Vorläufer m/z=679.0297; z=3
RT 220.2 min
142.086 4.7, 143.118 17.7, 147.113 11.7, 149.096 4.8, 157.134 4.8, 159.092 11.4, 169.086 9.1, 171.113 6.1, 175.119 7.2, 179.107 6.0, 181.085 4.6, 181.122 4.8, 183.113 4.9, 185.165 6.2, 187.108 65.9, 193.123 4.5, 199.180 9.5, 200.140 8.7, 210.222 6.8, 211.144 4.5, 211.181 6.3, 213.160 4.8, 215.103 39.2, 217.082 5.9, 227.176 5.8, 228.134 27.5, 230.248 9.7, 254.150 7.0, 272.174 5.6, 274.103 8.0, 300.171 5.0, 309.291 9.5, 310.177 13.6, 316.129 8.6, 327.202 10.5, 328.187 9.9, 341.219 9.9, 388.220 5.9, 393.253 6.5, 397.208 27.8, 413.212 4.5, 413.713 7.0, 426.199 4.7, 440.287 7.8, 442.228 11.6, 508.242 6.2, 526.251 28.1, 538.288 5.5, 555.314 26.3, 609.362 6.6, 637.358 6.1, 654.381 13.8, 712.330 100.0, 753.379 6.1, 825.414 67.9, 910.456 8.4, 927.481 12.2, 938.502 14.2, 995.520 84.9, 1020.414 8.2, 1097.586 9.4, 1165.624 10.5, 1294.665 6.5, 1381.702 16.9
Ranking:
1. DVLNLVSEGIGLIWESYK (prob. 99%)
Modified residues: none | Formula: C94H147N21O29 | Calculated mass: 2034.0674 Da | Precursor error: -0.0 ppm | Bonds covered: 16 of 17 | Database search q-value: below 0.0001 | Protein match: Dynein heavy chain, cytoplasmic (Dhc64C, P37276) | Residues: 805-822 | Residues the ladder does not order: D1-V2
Assigned peaks: 143.12 [internal GI-CO], 147.11 [y1], 159.09 [Imm-W], 171.11 [internal GI], 185.17 [internal VL-CO], 187.11 [a2], 199.18 [internal LI-CO], 200.14 [internal LN-CO], 213.16 [internal VL], 215.10 [b2], 217.08 [internal SE], 227.18 [internal LI], 228.13 [internal LN], 272.17 [internal IW-CO], 274.10 [internal SEG], 300.17 [internal IW], 310.18 [y2], 316.13 [internal WE], 327.20 [internal VLN], 328.19 [b3], 341.22 [internal LNL], 397.21 [y3], 413.21 [y6++], 440.29 [internal VLNL], 442.23 [b4], 508.24 [y4-H2O], 526.25 [y4], 538.29 [b5-NH3], 555.31 [b5], 637.36 [b6-NH3], 654.38 [b6], 712.33 [y5], 825.41 [y6], 910.46 [b9-NH3], 927.48 [b9], 938.50 [y7], 995.52 [y8], 1097.59 [b11], 1165.62 [y10], 1294.67 [y11], 1381.70 [y12]

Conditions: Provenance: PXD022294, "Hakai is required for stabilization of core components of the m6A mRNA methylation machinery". The analysed material came from Drosophila melanogaster. Conditions of this sample: strain: S2R+; material: cells; genotype: control knockdown (lacZ dsRNA). The digest was prepared with trypsin. Run on Q Exactive Plus, fragmented with HCD.